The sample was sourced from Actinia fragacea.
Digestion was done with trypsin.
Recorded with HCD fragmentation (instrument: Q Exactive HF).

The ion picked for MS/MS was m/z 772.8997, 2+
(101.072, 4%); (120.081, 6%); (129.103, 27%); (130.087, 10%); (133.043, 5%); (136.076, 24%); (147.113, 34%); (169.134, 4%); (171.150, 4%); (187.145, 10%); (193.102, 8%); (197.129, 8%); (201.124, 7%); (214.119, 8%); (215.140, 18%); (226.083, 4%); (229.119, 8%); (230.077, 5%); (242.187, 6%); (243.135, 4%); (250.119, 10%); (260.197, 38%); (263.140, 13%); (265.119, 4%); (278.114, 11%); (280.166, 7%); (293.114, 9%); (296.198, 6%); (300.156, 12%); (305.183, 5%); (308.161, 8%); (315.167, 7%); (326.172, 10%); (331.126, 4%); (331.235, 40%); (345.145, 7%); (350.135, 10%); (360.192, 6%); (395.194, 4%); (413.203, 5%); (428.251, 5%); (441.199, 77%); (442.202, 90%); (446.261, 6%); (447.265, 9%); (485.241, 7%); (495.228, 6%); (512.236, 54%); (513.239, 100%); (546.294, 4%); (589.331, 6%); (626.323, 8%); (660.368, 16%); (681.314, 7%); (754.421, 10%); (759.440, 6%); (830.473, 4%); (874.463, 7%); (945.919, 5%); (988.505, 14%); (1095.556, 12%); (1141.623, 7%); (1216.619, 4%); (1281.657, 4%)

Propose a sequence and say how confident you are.
LTNDLNDVAGNLGTK, confident, 99%

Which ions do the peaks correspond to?
147.113 y1, 305.183 y3, 589.331 y6, 660.368 y7, 759.440 y8, 874.463 y9, 988.505 y10, 1216.619 y12, 215.140 b2, 129.103 y1-H2O, 130.087 y1-NH3, 197.129 b2-H2O, 187.145 a2

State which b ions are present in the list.
b2.

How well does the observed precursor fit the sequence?
m/z calculated: 772.8994. Resulting error: +0.4 ppm.

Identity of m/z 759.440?
The m/z 759.440 peak is y8, meaning the last 8 residues (VAGNLGTK), charge 1+.

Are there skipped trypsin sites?
No missed cleavages.